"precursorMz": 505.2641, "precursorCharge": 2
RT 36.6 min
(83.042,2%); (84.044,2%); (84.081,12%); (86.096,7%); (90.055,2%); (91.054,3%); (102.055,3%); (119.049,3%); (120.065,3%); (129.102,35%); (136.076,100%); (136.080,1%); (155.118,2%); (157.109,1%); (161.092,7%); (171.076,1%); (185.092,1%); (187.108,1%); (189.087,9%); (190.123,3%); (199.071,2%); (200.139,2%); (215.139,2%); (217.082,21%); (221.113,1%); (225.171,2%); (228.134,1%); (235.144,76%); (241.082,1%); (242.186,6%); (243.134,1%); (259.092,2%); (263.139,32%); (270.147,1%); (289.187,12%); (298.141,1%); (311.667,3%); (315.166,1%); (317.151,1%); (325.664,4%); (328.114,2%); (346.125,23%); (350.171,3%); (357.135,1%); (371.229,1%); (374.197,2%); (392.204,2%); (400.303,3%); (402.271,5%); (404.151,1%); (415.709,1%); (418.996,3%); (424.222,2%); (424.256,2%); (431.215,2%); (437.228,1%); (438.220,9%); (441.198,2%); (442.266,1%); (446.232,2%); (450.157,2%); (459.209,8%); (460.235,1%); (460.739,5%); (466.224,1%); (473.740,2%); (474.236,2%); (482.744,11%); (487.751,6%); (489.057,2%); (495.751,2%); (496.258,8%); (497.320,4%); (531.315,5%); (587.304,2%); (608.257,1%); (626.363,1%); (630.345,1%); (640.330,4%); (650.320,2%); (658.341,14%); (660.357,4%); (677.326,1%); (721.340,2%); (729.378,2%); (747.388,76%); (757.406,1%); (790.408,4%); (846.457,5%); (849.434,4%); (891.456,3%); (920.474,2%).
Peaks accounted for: y1 +A (90.055), y2 +A (161.092), y3 +K (289.187), y4 +L (402.271), y5 +E (531.315), y6 +E (660.357), y7 +S (747.388), y7²⁺ (374.197), y8 +V (846.457), b2 +YV (263.139), b3 +S (350.171), b5 +EE (608.257), b6 +L (721.340), b7 +K (849.434), b8 +A (920.474), b8²⁺ (460.739), y7-H2O (729.378), a2 (235.144), p-H2O²⁺ (496.258), internal VS (187.108), internal SE-CO (189.087), internal SE-H2O (199.071), internal KA (200.139), internal EL-CO (215.139), internal SE (217.082), internal EE-H2O (241.082), internal LK (242.186), internal EL (243.134), internal EE (259.092), internal SEE-H2O (328.114), internal SEE (346.125), internal ELK (371.229), internal ELKA (442.266), internal SEEL (459.209), immonium E-H2O (84.044), immonium K-NH3 (84.081), immonium L/I (86.096), immonium E (102.055), immonium Y (136.076)
Best candidate: YVSEELKAA, secure, 99%
Error: +0.9 ppm
Protein match: Teashirt homolog 3 (TSHZ3, Q63HK5)
Protein positions: 15-23
Organism: Homo sapiens
Observed mass: 1008.514 Da
Order not fixed by the main ion series: none

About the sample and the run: Species of origin: Homo sapiens. Recorded for this sample: run type: fraction series; strain: SK-N-MC expressing HLA-A*02:01; material: cells; health: Ewing sarcoma; treatment: interferon gamma; dose: 100 IU/mL; time: 24 h; extract: HLA class I peptides (bb7.2 immunoprecipitation); fraction: 2. No digest: the peptides were measured without adding a protease. MS instrument: Orbitrap Fusion | fragmentation: HCD.